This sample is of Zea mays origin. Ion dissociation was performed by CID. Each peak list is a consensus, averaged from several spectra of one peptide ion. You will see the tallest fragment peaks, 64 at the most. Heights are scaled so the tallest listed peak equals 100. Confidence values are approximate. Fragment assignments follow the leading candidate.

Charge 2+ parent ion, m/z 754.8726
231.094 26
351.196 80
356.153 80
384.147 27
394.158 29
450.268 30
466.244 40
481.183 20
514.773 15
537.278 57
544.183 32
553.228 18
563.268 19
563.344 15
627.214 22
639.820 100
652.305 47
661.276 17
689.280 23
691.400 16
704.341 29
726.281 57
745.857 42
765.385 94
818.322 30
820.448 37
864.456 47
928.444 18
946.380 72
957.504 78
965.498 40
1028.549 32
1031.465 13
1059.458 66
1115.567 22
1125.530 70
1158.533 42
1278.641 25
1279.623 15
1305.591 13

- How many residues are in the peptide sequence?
  13 residues in total.

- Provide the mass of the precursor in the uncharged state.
  Using (m/z − 1.00728) × 2, the mass is 1507.731 Da.

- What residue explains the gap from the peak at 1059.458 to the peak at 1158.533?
  The match is valine (V): gap 99.075, residue mass 99.068.

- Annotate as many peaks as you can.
  639.820 = y_11^2, 351.196 = y_3, 957.504 = y_8, 946.380 = b_8, 1059.458 = b_9, 1158.533 = b_10, 745.857 = prec-H2O^2, 820.448 = y_7, 1028.549 = y_9, 450.268 = y_4, 818.322 = b_7, 704.341 = y_12^2, 394.158 = b_3, 231.094 = b_2, 1278.641 = y_11, 689.280 = b_6, 1115.567 = y_10, 481.183 = b_4, 661.276 = a_6, 691.400 = y_6, 514.773 = y_9^2, 1279.623 = y_11 13C, 563.344 = y_5, 1031.465 = a_9, 1305.591 = b_11

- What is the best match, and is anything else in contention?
  1. TEYSAHEQIVFGK (0.99)

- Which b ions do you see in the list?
  b2, b3, b4, b6, b7, b8, b9, b10 and b11.

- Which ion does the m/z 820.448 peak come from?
  It is y_7 at m/z 820.448: the last 7 residues (EQIVFGK), charge 1+.

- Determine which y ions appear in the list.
  y3, y4, y5, y6, y7, y8, y9, y10, y11 and y12.